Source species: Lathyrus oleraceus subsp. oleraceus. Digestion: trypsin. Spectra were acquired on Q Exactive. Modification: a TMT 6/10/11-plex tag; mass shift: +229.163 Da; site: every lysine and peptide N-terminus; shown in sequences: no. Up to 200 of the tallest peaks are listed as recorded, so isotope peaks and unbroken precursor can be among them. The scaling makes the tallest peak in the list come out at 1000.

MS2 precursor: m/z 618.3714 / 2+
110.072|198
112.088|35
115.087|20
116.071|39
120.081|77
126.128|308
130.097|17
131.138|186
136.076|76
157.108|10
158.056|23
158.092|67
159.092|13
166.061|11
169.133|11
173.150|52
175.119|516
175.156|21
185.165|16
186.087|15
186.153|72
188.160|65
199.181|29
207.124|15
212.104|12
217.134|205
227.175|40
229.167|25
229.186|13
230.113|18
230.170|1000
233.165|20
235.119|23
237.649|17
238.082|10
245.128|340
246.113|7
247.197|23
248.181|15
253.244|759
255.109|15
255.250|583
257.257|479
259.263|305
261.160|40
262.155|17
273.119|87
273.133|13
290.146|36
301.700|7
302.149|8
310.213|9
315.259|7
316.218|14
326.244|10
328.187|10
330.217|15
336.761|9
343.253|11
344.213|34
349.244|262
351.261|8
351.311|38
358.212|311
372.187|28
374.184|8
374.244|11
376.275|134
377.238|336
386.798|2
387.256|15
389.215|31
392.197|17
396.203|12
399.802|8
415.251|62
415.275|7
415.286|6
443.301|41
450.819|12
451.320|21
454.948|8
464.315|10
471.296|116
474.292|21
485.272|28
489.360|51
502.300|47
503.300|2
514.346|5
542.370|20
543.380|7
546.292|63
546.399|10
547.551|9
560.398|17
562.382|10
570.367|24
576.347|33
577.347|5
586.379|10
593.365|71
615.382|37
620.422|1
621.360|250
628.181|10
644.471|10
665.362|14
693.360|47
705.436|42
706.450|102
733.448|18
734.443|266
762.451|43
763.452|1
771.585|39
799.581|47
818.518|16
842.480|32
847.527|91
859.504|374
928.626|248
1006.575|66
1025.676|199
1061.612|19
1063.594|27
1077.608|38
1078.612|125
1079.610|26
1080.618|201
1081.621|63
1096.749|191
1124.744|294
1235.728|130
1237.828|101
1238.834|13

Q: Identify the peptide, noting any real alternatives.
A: FPFLLVDR, probability 0.99

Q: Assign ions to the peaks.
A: 112.088 is immonium R-NH3; 120.081 is immonium F; 126.128 is reporter ion; 131.138 is reporter ion; 157.108 is y1-H2O+; 158.092 is y1-NH3+; 175.119 is y1+; 230.170 is whole tag; 273.119 is y2-NH3+; 290.146 is y2+; 326.244 is int. LLV; 328.187 is int. LVD; 349.244 is a1+; 358.212 is int. PFL; 372.187 is y3-NH3+; 374.244 is int. FLL; 377.238 is b1+; 389.215 is y3+; 471.296 is int. PFLL; 474.292 is b2+; 485.272 is y4-NH3+; 502.300 is y4+; 503.300 is y4+ isotope; 570.367 is int. PFLLV; 593.365 is a3+; 615.382 is y5+; 621.360 is b3+; 706.450 is a4+; 734.443 is b4+; 762.451 is y6+; 763.452 is y6+ isotope; 842.480 is y7-NH3+; 847.527 is b5+; 859.504 is y7+; 1235.728 is prec+